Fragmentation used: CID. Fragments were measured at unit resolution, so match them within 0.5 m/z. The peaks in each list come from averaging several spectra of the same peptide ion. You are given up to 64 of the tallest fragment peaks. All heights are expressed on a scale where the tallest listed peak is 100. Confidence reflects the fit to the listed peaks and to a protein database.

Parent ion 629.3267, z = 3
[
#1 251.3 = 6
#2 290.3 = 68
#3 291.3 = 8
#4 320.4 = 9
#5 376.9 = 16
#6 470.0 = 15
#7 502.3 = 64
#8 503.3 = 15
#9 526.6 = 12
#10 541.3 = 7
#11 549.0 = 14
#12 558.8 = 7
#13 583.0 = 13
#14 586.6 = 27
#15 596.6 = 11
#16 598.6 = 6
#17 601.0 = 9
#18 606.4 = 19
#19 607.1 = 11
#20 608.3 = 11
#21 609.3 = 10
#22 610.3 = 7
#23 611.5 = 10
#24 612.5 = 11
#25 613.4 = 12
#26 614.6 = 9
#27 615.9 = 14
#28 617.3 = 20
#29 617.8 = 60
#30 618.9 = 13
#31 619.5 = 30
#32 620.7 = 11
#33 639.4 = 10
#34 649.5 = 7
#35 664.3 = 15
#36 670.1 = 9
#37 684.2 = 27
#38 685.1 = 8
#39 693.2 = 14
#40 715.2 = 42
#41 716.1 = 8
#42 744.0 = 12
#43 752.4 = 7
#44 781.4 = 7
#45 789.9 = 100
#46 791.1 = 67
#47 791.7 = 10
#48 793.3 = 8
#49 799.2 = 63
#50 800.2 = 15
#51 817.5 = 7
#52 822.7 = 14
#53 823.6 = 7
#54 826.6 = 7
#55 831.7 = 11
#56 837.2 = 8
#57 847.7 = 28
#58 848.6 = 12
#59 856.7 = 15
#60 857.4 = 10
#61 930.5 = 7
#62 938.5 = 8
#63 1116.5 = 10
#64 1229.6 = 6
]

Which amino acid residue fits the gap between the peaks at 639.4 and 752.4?
A gap of 113.0 fits leucine or isoleucine (L/I), residue mass 113.1.

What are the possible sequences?
ELSKTYIIGELHPDDR
How sure: 99%

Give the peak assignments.
290.3 y2 | 502.3 y4 | 639.4 y5 | 320.4 y5^2+ | 752.4 y6 | 376.9 y6^2+ | 938.5 y8 | 470.0 y8^2+ | 526.6 y9^2+ | 583.0 y10^2+ | 664.3 y11^2+ | 715.2 y12^2+ | 822.7 y14^2+ | 549.0 y14^3+ | 586.6 y15^3+ | 693.2 b12^2+ | 799.2 b14^2+ | 856.7 b15^2+ | 541.3 b5-18 | 817.5 b7-18 | 930.5 b8-18 | 558.8 b10-18^2+ | 1229.6 b11-18 | 789.9 b14-18^2+

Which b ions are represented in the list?
b12, b14 and b15.